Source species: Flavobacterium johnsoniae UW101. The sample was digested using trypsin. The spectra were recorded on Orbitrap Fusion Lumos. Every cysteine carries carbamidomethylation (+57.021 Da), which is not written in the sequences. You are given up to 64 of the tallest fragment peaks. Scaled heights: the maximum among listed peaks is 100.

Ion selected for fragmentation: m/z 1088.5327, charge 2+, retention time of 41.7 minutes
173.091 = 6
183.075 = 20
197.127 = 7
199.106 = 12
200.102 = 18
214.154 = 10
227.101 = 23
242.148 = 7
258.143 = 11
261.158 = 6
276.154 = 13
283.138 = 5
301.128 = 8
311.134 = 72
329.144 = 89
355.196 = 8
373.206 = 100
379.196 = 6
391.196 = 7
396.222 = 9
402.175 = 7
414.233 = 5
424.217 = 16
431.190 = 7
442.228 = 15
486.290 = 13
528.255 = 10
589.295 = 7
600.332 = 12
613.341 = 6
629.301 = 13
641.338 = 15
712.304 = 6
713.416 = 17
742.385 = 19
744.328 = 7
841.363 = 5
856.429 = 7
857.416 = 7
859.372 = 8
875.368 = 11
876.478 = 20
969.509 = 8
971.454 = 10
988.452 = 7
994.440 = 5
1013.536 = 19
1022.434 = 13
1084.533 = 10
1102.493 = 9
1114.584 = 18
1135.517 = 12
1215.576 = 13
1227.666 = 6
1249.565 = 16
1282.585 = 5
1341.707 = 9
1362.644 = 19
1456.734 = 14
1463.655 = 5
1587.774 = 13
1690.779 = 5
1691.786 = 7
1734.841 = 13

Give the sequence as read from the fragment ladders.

Given a precursor m/z of 1088.5327 and a charge of 2+, the neutral mass equals 2175.051 Da.

Beginning at water plus a proton (19.018), read the y ions from the C-terminus:
y2 276.154: +257.136 = maybe A + W, or E + K, or R + T; order not shown
y3 373.206: +97.052 = P
y4 486.290: +113.084 = L/I
y5 600.332: +114.042 = N
y6 713.416: +113.084 = L/I
y7 876.478: +163.062 = Y
y8 1013.536: +137.058 = H
y9 1114.584: +101.048 = T
y10 1227.666: +113.082 = L/I
y11 1341.707: +114.041 = N
y12 1456.734: +115.027 = D
y13 1587.774: +131.040 = M
y14 1734.841: +147.067 = F
The gap from the last y ion to the whole peptide (MH+) is 441.22, which corresponds to a gap that this step does not resolve

Here is the b series, read from the N-terminus and starting from a proton (1.007):
b ion 329.144: +328.137 = a gap that this step does not resolve
b ion 442.228: +113.084 = L/I
b ion 589.295: +147.067 = F
b ion 1463.655: +874.360 = a gap that this step does not resolve
b ion 1690.779: +227.124 = maybe A + R, or L/I + N, or Q + V; order not shown

Together the steps give [328.137]LFMDNLTHYLNLP[257.136], with each open stretch written as its mass. I and L are not distinguished.

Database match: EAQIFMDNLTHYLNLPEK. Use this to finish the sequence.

EAQ weighs 328.138, for the gap of 328.137.
EK weighs 257.138, for the gap of 257.136.
Whole peptide: calculated 2175.067 Da, measured 2175.051.

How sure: secure
Labelled peaks:
173.091 → a2
183.075 → b2-H2O
199.106 → internal PE-CO
200.102 → internal AQ
214.154 → internal QI-CO
227.101 → internal PE
242.148 → internal QI
258.143 → y2-H2O
261.158 → internal IF
276.154 → y2
301.128 → internal HY
311.134 → b3-H2O
329.144 → b3
355.196 → y3-H2O
373.206 → y3
391.196 → internal YLN
402.175 → internal THY
414.233 → a4
424.217 → b4-H2O
442.228 → b4
486.290 → y4
528.255 → internal HYLN
589.295 → b5
600.332 → y5
713.416 → y6
876.478 → y7
1013.536 → y8
1114.584 → y9
1227.666 → y10
1282.585 → b11-H2O
1341.707 → y11
1456.734 → y12
1463.655 → b12
1587.774 → y13
1690.779 → b14
1691.786 → b14 iso1
1734.841 → y14